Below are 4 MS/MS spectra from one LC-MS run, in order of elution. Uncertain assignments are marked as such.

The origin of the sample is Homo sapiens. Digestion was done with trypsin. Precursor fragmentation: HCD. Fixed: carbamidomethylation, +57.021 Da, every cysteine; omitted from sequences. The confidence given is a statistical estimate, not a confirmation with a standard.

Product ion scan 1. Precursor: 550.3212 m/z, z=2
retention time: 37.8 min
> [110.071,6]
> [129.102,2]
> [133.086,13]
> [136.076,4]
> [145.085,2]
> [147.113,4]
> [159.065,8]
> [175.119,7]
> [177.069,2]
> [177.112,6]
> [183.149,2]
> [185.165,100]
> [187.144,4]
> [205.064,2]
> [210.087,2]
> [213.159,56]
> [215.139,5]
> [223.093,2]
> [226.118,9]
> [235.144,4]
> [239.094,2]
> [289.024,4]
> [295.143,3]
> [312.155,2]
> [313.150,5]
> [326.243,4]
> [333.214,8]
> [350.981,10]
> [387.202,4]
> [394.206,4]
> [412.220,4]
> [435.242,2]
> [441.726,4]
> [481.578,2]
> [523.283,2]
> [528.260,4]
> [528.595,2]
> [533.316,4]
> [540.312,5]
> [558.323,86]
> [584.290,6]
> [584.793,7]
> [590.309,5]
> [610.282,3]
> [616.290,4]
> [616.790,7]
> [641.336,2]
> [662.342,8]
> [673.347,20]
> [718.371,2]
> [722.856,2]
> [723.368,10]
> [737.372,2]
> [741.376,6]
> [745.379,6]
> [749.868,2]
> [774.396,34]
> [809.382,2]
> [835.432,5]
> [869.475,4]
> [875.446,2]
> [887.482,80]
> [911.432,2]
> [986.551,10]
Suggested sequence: IVLTDPQSVK
Estimated confidence: confident, 99%
Calculated mass: 1098.6285 Da
Bonds covered: 7 of 9
Order taken from the database: P6-Q7, S8-V9
Assignments:
185.165: a2
558.323: y5
887.482: y8
213.159: b2
774.396: y7
673.347: y6
986.551: y9
226.118: internal-PQ
333.214: y3
215.139: internal-LT
313.150: internal-PQS
540.312: y5-H2O
869.475: y8-H2O
187.144: internal-LT-CO
412.220: internal-PQSV
147.113: y1
326.243: b3
129.102: y1-H2O
435.242: y8-H2O++

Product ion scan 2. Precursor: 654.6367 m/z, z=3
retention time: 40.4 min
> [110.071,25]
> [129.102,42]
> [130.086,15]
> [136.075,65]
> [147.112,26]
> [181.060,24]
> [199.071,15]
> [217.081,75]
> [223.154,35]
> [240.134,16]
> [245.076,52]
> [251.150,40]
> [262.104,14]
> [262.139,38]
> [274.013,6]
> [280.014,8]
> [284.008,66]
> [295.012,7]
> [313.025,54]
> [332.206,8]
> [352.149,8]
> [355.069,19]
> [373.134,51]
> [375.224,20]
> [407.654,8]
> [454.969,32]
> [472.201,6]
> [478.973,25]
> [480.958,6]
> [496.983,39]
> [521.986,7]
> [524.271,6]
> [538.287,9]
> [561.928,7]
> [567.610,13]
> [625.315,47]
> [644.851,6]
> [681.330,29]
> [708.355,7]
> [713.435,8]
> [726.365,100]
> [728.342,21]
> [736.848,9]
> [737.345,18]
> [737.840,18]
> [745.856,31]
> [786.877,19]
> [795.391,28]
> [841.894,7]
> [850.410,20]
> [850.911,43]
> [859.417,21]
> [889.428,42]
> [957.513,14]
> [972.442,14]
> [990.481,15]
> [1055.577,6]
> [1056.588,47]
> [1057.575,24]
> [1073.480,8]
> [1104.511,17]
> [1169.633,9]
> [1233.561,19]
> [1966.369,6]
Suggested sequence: DEQVEKENTYTSYLDK
Estimated confidence: confident, 99%
Calculated mass: 1960.8902 Da
Bonds covered: 14 of 15
Order taken from the database: D1-E2
Assignments:
726.365: y6
217.081: a2
136.075: Y immonium
245.076: b2
373.134: b3
625.315: y5
850.911: y14-NH3++
129.102: y1-H2O
889.428: y7
262.139: y2
745.856: y12++
681.330: y11++
795.391: y13++
147.112: y1
859.417: y14++
375.224: y3
850.410: y14-H2O++
786.877: y13-NH3++
1233.561: y10
737.345: y12-NH3++
1104.511: y9
130.086: y1-NH3
990.481: y8
538.287: y4
736.848: y12-H2O++
352.149: internal-YTS
1073.480: b9
708.355: y6-H2O
472.201: b4

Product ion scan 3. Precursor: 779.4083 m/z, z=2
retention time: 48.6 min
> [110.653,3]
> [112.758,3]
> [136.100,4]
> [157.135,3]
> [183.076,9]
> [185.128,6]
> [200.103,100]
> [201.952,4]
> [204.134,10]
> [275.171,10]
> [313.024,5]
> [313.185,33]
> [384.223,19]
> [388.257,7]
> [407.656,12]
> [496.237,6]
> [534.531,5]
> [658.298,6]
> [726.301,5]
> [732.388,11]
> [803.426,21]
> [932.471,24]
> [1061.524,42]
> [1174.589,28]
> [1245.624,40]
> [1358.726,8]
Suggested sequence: AQIALEEASQQ[+0.9840]LAGK
Estimated confidence: possible, 50%
Not ruled out: AQIALEEASQ[+0.9840]QLAGK (possible, 45%)
Assignments, assuming the first:
200.103: b2
1061.524: y10
1245.624: y12
313.185: b3
1174.589: y11
932.471: y9
803.426: y8
384.223: b4
732.388: y7
275.171: y3
204.134: y2
183.076: b2-NH3
1358.726: y13
388.257: y4
185.128: internal-IA
157.135: internal-IA-CO

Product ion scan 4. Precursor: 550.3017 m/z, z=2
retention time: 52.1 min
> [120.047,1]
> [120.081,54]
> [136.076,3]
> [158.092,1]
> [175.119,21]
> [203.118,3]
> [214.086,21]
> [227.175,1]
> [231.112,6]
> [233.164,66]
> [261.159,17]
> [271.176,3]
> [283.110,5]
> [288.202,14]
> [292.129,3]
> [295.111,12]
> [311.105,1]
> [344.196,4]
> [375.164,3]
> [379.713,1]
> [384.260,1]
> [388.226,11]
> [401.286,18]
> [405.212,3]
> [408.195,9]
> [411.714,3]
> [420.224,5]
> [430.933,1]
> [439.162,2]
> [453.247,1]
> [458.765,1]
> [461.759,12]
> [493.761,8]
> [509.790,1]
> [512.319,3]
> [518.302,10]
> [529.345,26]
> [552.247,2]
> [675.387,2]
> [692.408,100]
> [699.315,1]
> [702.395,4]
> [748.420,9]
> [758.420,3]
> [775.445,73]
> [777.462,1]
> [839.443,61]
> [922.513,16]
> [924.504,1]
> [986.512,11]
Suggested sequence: LFM[+15.9949]YQLLR
Estimated confidence: confident, 99%
Calculated mass: 1098.5896 Da
Bonds covered: 7 of 7
Order taken from the database: none
Assignments:
692.408: y5
775.445: y6-CH4SO
233.164: a2
839.443: y6
120.081: F immonium
529.345: y4
175.119: y1
401.286: y3
261.159: b2
922.513: y7-CH4SO
288.202: y2
461.759: y7-CH4SO++
295.111: internal-FM[+15.9949]
986.512: y7
388.226: y6-CH4SO++
518.302: prec-CH4SO++
408.195: b3
493.761: y7++
283.110: internal-M[+15.9949]Y-CO
420.224: y6++
344.196: b3-CH4SO
292.129: internal-YQ
271.176: y2-NH3
512.319: y4-NH3
405.212: internal-YQL
411.714: y6-NH3++
136.076: Y immonium
552.247: internal-M[+15.9949]YQL
439.162: internal-M[+15.9949]YQ
675.387: y5-NH3
311.105: internal-M[+15.9949]Y
158.092: y1-NH3
384.260: y3-NH3
699.315: b5
227.175: internal-LL